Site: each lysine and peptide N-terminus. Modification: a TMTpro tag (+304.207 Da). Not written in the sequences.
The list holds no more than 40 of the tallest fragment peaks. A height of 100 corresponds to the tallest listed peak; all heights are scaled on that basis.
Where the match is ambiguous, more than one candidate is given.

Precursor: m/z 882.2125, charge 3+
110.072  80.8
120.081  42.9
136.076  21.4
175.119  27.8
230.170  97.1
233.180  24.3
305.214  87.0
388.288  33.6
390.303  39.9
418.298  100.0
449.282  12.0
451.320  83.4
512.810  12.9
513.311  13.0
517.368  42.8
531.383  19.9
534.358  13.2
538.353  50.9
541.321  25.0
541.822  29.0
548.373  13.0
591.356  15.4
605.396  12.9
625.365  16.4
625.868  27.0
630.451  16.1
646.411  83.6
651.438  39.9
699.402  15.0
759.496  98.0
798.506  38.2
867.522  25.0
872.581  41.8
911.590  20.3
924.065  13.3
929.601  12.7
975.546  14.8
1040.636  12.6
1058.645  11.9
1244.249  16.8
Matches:
1. LVELIGENKELFLSK (confidence 0.99)
PTMs: only the fixed ones | Elemental formula: C104[13C]21H209N21[15N]6O33 | Calculated monoisotopic mass: 2643.6033 Da | Explained intensity: 60% | Bond coverage: 13 of 14 | Order not shown by the fragments: N8-K9
Interpreted peaks:
451.32 y1+ +K
538.35 y2+ +S
651.44 y3+ +L
798.51 y4+ +F
911.59 y5+ +L
1040.64 y6+ +E
418.30 b1+ +L
517.37 b2+ +V
646.41 b3+ +E
759.50 b4+ +L
872.58 b5+ +I
929.60 b6+ +G
1058.65 b7+ +E
867.52 b10++ +NKE
924.07 b11++ +L
390.30 a1+
120.08 immonium F
305.21 cleaved tag

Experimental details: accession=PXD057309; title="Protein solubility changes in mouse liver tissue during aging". The specimen is from Mus musculus. The study examines how protein solubility changes in mouse liver with age, profiling soluble and insoluble (insolubilome) protein fractions. Liver tissue fractions from mice of different ages were TMT 18-plex labelled, pooled and fractionated, so each run holds all conditions. Sample details: run type: fraction series; material: liver; fraction: 15. Cleaved with trypsin. Acquired on Orbitrap Exploris 480 with HCD.